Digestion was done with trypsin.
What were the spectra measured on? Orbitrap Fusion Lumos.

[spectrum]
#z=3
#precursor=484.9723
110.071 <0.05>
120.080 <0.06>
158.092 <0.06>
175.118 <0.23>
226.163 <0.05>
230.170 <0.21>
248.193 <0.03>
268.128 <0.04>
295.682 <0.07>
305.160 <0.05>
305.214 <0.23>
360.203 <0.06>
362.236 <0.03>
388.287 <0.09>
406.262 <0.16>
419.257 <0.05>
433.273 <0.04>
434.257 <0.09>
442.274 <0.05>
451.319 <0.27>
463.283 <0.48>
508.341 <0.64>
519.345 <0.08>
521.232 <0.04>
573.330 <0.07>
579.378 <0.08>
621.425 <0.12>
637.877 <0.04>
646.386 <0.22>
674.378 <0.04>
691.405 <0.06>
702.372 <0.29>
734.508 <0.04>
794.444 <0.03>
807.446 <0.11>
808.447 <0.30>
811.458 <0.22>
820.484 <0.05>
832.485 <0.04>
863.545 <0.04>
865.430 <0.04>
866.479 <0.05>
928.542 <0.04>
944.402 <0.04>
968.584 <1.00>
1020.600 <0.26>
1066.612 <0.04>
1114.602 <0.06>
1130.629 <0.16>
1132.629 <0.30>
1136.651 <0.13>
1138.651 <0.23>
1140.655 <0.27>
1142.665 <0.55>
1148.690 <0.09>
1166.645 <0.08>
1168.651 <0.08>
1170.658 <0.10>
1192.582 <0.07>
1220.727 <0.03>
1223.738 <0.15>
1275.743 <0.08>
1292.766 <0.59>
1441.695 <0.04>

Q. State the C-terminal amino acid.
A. The residue is lysine (K).

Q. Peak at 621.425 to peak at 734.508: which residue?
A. Delta = 113.083; match: leucine or isoleucine (L/I) (residue mass 113.084).

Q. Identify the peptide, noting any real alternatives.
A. (+304.21)-ERELLGK(+304.21) (high)

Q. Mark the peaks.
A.
y(1)^2: 226.163
b(2)^2: 295.682
tag ion: 305.214
b(3)^2: 360.203
a(1): 406.262
b(1): 434.257
y(1): 451.319
y(2): 508.341
b(2)-NH3: 573.330
y(3): 621.425
a(3): 691.405
b(3)-NH3: 702.372
y(4): 734.508
b(4): 832.485
y(5): 863.545
b(5)-NH3: 928.542

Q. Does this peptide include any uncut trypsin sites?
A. Yes, 1; the enzyme did not cut after R2.

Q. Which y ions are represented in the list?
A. y1, y2, y3, y4 and y5.

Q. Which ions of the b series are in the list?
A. b1, b2, b3 and b4.